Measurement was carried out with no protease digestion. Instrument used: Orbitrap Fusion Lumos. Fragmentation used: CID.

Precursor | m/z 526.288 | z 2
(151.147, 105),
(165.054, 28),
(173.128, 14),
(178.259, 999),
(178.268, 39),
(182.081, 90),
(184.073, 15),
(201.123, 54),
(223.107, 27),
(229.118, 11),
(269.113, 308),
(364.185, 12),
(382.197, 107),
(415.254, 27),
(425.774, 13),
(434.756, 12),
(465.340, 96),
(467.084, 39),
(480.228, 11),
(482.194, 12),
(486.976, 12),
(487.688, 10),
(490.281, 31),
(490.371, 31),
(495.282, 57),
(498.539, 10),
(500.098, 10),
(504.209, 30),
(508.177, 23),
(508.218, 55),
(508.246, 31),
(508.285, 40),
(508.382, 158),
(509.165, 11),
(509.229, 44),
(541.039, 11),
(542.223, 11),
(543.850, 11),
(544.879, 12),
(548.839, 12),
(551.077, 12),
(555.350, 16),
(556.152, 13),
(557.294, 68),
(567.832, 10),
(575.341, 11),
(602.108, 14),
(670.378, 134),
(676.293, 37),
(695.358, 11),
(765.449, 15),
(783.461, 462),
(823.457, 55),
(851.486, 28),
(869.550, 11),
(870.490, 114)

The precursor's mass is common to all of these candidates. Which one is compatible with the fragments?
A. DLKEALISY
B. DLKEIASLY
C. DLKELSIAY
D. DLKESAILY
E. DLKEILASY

A - DLKEALISY.

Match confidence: very high
Annotated peaks: 783.461 = b7 | 269.113 = y2 | 670.378 = b6 | 870.490 = b8 | 382.197 = y3 | 182.081 = y1 | 557.294 = b5 | 495.282 = y4 | 823.457 = y7 | 201.123 = a2 | 765.449 = b7-H2O | 364.185 = y3-H2O | 695.358 = y6 | 229.118 = b2